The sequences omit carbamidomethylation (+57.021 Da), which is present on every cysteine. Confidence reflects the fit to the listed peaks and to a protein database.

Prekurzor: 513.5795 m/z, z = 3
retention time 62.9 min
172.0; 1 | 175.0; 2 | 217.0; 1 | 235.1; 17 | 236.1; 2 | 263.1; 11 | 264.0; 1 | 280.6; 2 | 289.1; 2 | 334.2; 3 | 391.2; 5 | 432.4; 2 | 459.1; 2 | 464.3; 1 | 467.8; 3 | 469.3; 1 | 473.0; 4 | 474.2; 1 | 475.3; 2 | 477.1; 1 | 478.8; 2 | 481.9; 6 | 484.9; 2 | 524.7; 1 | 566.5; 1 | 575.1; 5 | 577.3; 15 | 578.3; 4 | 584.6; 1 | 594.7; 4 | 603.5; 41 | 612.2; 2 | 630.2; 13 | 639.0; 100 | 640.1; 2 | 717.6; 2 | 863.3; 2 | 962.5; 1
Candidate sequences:
1. DFAGTKENVWERS, near certain
Theoretical neutral mass: 1537.7161 Da
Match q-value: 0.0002
Protein: Probable ketol-acid reductoisomerase, mitochondrial (ilv5, P78827)
Precursor neutral mass: 1537.717 Da
Fragment matches: a2 at 235.1, b2 at 263.1, y4 2+ at 289.1, b3 at 334.2, b9 2+ at 481.9, y4 at 577.3, y4 iso1 at 578.3, y10 2+ at 603.5, y11 2+ at 639.0, b9 at 962.5

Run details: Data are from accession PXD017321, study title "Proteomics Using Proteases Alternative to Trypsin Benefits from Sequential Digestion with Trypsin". Sample species: Schizosaccharomyces pombe OY26. Recorded for this sample: strain: oy26; material: whole cell lysate; extract: in-gel digest with AspN. The proteins underwent Asp-N digestion. Run on LTQ Orbitrap Elite, fragmented with CID. Fragment m/z values are accurate only to about 0.5.